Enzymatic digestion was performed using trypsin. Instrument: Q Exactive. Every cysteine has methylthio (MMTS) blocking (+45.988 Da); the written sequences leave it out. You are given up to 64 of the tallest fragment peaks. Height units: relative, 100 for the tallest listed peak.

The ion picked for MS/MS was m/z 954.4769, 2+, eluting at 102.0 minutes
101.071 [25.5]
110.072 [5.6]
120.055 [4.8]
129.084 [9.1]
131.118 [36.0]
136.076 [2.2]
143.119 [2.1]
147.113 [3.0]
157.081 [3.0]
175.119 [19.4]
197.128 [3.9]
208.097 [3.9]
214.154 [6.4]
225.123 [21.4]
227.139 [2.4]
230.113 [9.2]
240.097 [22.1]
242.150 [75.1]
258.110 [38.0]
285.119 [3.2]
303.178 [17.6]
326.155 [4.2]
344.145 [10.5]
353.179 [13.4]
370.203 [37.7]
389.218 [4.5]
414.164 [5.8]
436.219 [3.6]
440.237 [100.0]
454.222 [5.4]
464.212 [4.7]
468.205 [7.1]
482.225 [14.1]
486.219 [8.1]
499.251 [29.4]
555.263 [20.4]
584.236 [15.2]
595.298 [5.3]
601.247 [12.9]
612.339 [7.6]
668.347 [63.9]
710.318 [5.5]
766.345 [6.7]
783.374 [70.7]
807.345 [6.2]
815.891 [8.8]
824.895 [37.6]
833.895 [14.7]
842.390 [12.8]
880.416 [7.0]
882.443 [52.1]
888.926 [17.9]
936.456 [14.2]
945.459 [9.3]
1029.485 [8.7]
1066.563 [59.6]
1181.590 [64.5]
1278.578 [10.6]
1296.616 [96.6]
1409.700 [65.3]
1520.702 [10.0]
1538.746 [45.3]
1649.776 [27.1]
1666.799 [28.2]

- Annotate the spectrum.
  175.119: y1 +R | 303.178: y2 +Q | 440.237: y3 +H | 555.263: y4 +D | 668.347: y5 +L | 783.374: y6 +D | 882.443: y7 +V | 1066.563: y9 +IA | 1181.590: y10 +D | 1296.616: y11 +D | 1409.700: y12 +L | 1538.746: y13 +E | 1666.799: y14 +Q | 242.150: b2 +LQ | 499.251: b4 +QE | 612.339: b5 +L | 842.390: b7 +DD | 766.345: y6-NH3 | 936.456: y8-NH3 | 1649.776: y14-NH3 | 824.895: y14-H2O++ | 888.926: y15-H2O++ | 225.123: b2-NH3 | 353.179: b3-NH3 | 482.225: b4-NH3 | 214.154: a2 | 230.113: int. QE-CO | 240.097: int. QE-H2O | 258.110: int. QE | 344.145: int. LDD | 486.219: int. QELD | 101.071: Imm-Q | 110.072: Imm-H

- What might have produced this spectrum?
  LQQELDDIAVDLDHQR
Estimated confidence: 0.99

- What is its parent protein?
  Myosin-9 (MYH9, P14105), residues 1418 to 1433.

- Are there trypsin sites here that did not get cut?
  Missed cleavages: none.